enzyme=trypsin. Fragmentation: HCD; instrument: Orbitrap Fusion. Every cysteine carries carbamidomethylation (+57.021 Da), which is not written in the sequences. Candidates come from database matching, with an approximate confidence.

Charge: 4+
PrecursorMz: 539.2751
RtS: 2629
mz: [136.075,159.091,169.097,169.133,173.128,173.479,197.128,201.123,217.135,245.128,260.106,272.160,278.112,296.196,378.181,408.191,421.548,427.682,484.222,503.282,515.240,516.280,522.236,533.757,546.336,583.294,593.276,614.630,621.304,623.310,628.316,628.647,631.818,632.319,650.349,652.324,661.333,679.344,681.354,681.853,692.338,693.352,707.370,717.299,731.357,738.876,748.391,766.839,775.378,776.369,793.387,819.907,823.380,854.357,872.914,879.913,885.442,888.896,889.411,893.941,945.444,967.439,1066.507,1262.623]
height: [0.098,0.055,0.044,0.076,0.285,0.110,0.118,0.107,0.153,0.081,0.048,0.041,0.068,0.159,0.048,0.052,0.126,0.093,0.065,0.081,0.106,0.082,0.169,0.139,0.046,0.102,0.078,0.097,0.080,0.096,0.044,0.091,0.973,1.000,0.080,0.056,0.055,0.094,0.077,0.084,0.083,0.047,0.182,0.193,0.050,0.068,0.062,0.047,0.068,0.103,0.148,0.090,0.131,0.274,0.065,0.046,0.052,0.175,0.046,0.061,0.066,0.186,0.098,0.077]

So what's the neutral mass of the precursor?
It comes to 2153.071 Da, via (m/z − 1.00728) × 4.

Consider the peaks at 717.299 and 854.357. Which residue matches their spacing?
The gap comes to 137.058. The residue that fits is histidine (H), residue mass 137.059.

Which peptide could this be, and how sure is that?
* SIAPFYNVPVVLHSDHCAK 99%

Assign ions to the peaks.
- 136.075: imm(Y)
- 169.097: int AP
- 169.133: int VP-CO
- 173.128: a2+
- 197.128: int VP
- 201.123: b2+
- 217.135: int PF-CO
- 245.128: int PF
- 272.160: b3+
- 278.112: int YN
- 296.196: int VPV
- 378.181: y3+
- 408.191: int PFY
- 421.548: y11+++
- 427.682: y7++
- 484.222: y8++
- 515.240: y4+
- 516.280: b5+
- 522.236: int PFYN
- 533.757: y9++
- 546.336: int PVVLH
- 583.294: y10++
- 621.304: int PFYNV
- 623.310: y11-NH3++
- 628.316: y16+++
- 628.647: y16+++ iso1
- 631.818: y11++
- 632.319: y11++ iso1
- 661.333: b6-H2O+
- 679.344: b6+
- 681.354: y12++
- 681.853: y12++ iso1
- 717.299: y6+
- 775.378: b7-H2O+
- 793.387: b7+
- 819.907: y14++
- 854.357: y7+
- 967.439: y8+
- 1066.507: y9+
- 1262.623: y11+